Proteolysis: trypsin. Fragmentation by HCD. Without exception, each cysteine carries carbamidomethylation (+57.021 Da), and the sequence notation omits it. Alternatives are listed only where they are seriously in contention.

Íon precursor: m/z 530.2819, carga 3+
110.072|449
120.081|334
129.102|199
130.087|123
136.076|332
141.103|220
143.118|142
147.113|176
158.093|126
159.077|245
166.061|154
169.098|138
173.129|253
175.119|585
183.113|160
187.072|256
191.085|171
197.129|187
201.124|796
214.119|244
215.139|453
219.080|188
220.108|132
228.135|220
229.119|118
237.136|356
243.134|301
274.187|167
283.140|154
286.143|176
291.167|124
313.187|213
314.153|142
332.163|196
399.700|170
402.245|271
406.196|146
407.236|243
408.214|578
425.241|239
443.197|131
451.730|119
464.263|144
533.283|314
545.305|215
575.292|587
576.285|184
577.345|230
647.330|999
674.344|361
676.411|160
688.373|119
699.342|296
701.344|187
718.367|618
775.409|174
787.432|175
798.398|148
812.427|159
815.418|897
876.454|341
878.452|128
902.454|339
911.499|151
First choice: ELLSMLSPANMQVR
Est. probability: 0.90
Also possible: none found
Elemental formula: C67H117N19O21S2
Theoretical neutral mass: 1587.8113 Da
Precursor mass error: +7.9 ppm
Share of listed intensity explained: 41%
Bonds covered: 9 of 13
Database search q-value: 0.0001
Precursor neutral mass: 1587.824 Da
Explained peaks:
ion	m/z
y1	175.119
y2	274.187
y3	402.245
y4	533.283
y5	647.330
y6	718.367
y7	815.418
y7^2	408.214
y8	902.454
y8^2	451.730
b2	243.134
y1-NH3	158.093
y6-NH3	701.344
y7-NH3	798.398
y7-NH3^2	399.700
b4-H2O	425.241
a2	215.139
int(PAN)	283.140
int(LSM-H2O)	314.153
int(LSM)	332.163